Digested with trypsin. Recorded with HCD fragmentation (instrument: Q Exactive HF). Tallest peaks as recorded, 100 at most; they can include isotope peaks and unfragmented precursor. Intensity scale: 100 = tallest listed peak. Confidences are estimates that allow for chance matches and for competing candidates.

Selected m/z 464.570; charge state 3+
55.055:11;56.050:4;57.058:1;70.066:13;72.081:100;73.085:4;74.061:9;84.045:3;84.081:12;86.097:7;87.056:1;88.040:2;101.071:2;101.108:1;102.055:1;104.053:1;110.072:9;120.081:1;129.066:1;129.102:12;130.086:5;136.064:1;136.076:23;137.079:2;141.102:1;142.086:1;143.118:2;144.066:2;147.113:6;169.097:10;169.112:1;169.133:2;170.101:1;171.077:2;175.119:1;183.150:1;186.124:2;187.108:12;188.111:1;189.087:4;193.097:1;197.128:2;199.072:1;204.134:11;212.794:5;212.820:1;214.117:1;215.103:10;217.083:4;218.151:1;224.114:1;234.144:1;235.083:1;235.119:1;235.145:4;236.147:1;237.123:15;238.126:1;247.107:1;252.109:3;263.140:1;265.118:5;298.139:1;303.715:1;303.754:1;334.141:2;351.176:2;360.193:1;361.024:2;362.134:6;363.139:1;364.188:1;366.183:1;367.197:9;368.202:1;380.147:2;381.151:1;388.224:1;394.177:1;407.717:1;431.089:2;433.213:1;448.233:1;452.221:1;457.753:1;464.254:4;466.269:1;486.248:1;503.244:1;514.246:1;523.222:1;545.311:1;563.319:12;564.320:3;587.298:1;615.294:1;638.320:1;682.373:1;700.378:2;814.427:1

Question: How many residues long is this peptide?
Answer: It has 12 residues.

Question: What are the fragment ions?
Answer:
Imm-V 72.081
Imm-Y 136.076
internal TY-CO 237.123
Imm-P 70.066
Imm-K-NH3 84.081
y1-H2O 129.102
a2 187.108
y5 563.319
y2 204.134
b2 215.103
Imm-H 110.072
y1^2 74.061
y3 367.197
y1 147.113
internal DTY-H2O 362.134
internal TY 265.118
y1-NH3 130.086
internal DT-CO 189.087
internal YV-CO 235.145
Imm-V isotope 73.085
internal DT 217.083
internal NH 252.109
y5 isotope 564.320
internal VNH 351.176
internal PV 197.128
y2-H2O 186.124
internal PV-CO 169.133
Imm-D 88.040
internal DTY 380.147
y6 700.378
Imm-Y isotope 137.079
y3 isotope 368.202
y4 466.269
internal VNHP 448.233
internal DT-H2O 199.072
y7 814.427
internal TY-CO isotope 238.126
internal PVY 360.193
internal HP 235.119
internal NH-CO 224.114
internal DTY-H2O isotope 363.139
Imm-K 101.108
a2 isotope 188.111
b3-H2O 298.139
internal YV-CO isotope 236.147
internal YV 263.140
internal TY-H2O 247.107
y7^2 407.717
Imm-N 87.056
internal VN 214.117
internal DTY isotope 381.151
internal TYV 364.188

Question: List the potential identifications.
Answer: VDTYVNHPVYGK, confident, 99%

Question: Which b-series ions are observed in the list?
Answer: b2.

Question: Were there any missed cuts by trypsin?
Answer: Count: 0.

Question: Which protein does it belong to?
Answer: Small ribosomal subunit protein uS17 (rpsQ, A0A3F3HGP3), residues 28 to 39.

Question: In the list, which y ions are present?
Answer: y1, y2, y3, y4, y5, y6 and y7.